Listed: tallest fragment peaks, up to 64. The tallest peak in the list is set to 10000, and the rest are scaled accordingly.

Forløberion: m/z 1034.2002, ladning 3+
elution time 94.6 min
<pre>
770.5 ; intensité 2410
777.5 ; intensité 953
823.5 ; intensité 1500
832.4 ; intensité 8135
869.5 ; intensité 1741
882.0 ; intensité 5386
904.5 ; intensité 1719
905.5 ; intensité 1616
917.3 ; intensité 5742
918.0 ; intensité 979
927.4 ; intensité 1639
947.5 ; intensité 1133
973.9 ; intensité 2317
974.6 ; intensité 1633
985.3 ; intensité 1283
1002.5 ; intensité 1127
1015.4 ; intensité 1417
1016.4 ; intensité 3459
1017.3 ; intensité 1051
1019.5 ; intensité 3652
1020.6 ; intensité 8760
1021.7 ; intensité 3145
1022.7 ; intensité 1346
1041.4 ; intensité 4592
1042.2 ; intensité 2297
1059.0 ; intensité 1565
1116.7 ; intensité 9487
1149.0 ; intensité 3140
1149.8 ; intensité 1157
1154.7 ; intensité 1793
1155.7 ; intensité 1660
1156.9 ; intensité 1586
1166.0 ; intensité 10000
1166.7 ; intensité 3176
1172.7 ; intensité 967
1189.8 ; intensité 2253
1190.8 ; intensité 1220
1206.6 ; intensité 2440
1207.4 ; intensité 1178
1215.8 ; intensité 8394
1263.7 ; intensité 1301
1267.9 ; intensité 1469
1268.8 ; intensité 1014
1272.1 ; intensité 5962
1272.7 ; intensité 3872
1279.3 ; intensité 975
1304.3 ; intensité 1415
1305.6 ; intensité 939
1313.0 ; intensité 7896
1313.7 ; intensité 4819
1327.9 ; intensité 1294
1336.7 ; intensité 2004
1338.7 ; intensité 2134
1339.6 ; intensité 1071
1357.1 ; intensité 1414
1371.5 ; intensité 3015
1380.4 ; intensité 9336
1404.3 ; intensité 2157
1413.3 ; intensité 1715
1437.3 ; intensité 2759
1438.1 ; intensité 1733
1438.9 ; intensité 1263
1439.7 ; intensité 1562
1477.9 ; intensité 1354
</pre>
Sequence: DLLSELVVDAVLAVKDDDGIDTN[Deamidated]NVSIEK, 0.60; alternatively DLLSELVVDAVLAVKDDDGIDTNN[Deamidated]VSIEK, 0.25
From protein: Thermosome subunit 1 (cct1, O30561)
Residues: 174-202
Protein's organism: Haloferax volcanii
Marked peaks (first sequence):
<pre>
770.5 ; intensité 2410 b7
777.5 ; intensité 953 unassigned
823.5 ; intensité 1500 unassigned
832.4 ; intensité 8135 y15++
869.5 ; intensité 1741 b8
882.0 ; intensité 5386 y16++
904.5 ; intensité 1719 unassigned
905.5 ; intensité 1616 unassigned
917.3 ; intensité 5742 y17++
918.0 ; intensité 979 unassigned
927.4 ; intensité 1639 unassigned
947.5 ; intensité 1133 unassigned
973.9 ; intensité 2317 y18++
974.6 ; intensité 1633 unassigned
985.3 ; intensité 1283 unassigned
1002.5 ; intensité 1127 y9-H2O
1015.4 ; intensité 1417 unassigned
1016.4 ; intensité 3459 unassigned
1017.3 ; intensité 1051 unassigned
1019.5 ; intensité 3652 unassigned
1020.6 ; intensité 8760 y9
1021.7 ; intensité 3145 y9 isotope
1022.7 ; intensité 1346 unassigned
1041.4 ; intensité 4592 b20++
1042.2 ; intensité 2297 unassigned
1059.0 ; intensité 1565 y20++
1116.7 ; intensité 9487 y21++
1149.0 ; intensité 3140 b22++
1149.8 ; intensité 1157 unassigned
1154.7 ; intensité 1793 b11
1155.7 ; intensité 1660 unassigned
1156.9 ; intensité 1586 unassigned
1166.0 ; intensité 10000 y22++
1166.7 ; intensité 3176 unassigned
1172.7 ; intensité 967 unassigned
1189.8 ; intensité 2253 unassigned
1190.8 ; intensité 1220 unassigned
1206.6 ; intensité 2440 unassigned
1207.4 ; intensité 1178 unassigned
1215.8 ; intensité 8394 y23++
1263.7 ; intensité 1301 unassigned
1267.9 ; intensité 1469 b12
1268.8 ; intensité 1014 b12 isotope
1272.1 ; intensité 5962 y24++
1272.7 ; intensité 3872 unassigned
1279.3 ; intensité 975 unassigned
1304.3 ; intensité 1415 unassigned
1305.6 ; intensité 939 y12
1313.0 ; intensité 7896 b25++
1313.7 ; intensité 4819 unassigned
1327.9 ; intensité 1294 unassigned
1336.7 ; intensité 2004 y25++
1338.7 ; intensité 2134 b13
1339.6 ; intensité 1071 b13 isotope
1357.1 ; intensité 1414 unassigned
1371.5 ; intensité 3015 unassigned
1380.4 ; intensité 9336 y26++
1404.3 ; intensité 2157 unassigned
1413.3 ; intensité 1715 b27++
1437.3 ; intensité 2759 unassigned
1438.1 ; intensité 1733 unassigned
1438.9 ; intensité 1263 unassigned
1439.7 ; intensité 1562 unassigned
1477.9 ; intensité 1354 b28++
</pre>

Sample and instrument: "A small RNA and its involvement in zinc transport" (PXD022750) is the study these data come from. The origin of the sample is Haloferax volcanii. Experimental condition: strain: H66; genotype: wild type; material: cells; extract: cytosolic fraction; medium: Hv-Ca medium with uracil; time: exponential phase (OD650 0.6-0.74). The proteins underwent trypsin digestion. Spectra were recorded on LTQ Orbitrap Velos using CID fragmentation. Low-resolution MS/MS; allow 0.5 m/z on fragment masses.